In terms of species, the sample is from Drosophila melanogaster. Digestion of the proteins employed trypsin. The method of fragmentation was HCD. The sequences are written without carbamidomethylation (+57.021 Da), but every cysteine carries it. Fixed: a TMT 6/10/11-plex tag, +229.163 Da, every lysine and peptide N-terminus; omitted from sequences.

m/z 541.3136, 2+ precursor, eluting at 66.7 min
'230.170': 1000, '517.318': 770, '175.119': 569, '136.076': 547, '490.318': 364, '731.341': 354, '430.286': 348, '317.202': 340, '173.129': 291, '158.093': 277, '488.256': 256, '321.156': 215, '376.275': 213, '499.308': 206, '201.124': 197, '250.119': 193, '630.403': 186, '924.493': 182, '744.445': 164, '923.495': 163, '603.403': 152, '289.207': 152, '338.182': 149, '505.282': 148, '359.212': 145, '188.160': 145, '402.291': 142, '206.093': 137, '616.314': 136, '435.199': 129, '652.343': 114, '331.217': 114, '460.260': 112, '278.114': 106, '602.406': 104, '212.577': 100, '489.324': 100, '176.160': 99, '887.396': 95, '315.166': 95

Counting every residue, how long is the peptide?
The peptide is 8 residues long.

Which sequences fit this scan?
SISGGLYR [very strong]

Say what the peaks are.
y1 +R at 175.119; y2 +Y at 338.182; y6 at 652.343; b1 +S at 317.202; b2 +I at 430.286; b3 +S at 517.318; b6 +GGL at 744.445; y1-NH3 at 158.093; y2-NH3 at 321.156; b3-H2O at 499.308; a1 at 289.207; a2 at 402.291; a3 at 489.324; internal IS-CO at 173.129; internal IS at 201.124; internal ISGG at 315.166; imm. Y at 136.076; tag ion at 230.170

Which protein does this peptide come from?
Ammonium transporter (Amt, Q9VFA9), residues 528 to 535.